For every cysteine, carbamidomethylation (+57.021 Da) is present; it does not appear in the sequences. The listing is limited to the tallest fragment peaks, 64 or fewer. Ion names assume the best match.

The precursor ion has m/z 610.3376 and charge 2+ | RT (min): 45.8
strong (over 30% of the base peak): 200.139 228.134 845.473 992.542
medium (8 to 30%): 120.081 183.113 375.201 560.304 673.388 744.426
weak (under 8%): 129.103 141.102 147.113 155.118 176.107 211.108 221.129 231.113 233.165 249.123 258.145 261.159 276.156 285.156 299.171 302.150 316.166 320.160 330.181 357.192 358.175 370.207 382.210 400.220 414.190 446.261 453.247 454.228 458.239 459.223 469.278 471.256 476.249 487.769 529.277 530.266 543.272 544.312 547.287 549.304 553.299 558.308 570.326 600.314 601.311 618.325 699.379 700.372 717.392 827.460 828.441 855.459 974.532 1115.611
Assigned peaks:
| m/z | ion |
|---|---|
| 147.113 | y1 +K |
| 276.156 | y2 +E |
| 446.261 | y4 +AV |
| 560.304 | y5 +N |
| 673.388 | y6 +L |
| 744.426 | y7 +A |
| 845.473 | y8 +T |
| 992.542 | y9 +F |
| 228.134 | b2 +NL |
| 375.201 | b3 +F |
| 476.249 | b4 +T |
| 547.287 | b5 +A |
| 129.103 | y1-H2O |
| 258.145 | y2-H2O |
| 543.272 | y5-NH3 |
| 827.460 | y8-H2O |
| 974.532 | y9-H2O |
| 487.769 | y9-H2O++ |
| 544.312 | y10-H2O++ |
| 211.108 | b2-NH3 |
| 357.192 | b3-H2O |
| 358.175 | b3-NH3 |
| 458.239 | b4-H2O |
| 459.223 | b4-NH3 |
| 529.277 | b5-H2O |
| 530.266 | b5-NH3 |
| 200.139 | a2 |
| 221.129 | internal FT-CO |
| 231.113 | internal FT-H2O |
| 233.165 | internal LF-CO |
| 249.123 | internal FT |
| 261.159 | internal LF |
| 285.156 | internal NAV |
| 299.171 | internal ALN |
| 302.150 | internal FTA-H2O |
| 320.160 | internal FTA |
| 370.207 | internal ALNA |
| 400.220 | internal TALN |
| 120.081 | imm(F) |
Candidate peptides:
1. NLFTALNAVEK, probability 99%
Modified residues: none | Formula: C55H90N14O17 | Order not fixed by the main ion series: N1-L2, A8-V9

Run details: Recorded for this sample: run type: standard. The method of fragmentation was HCD. These are synthetic peptides, not a digest.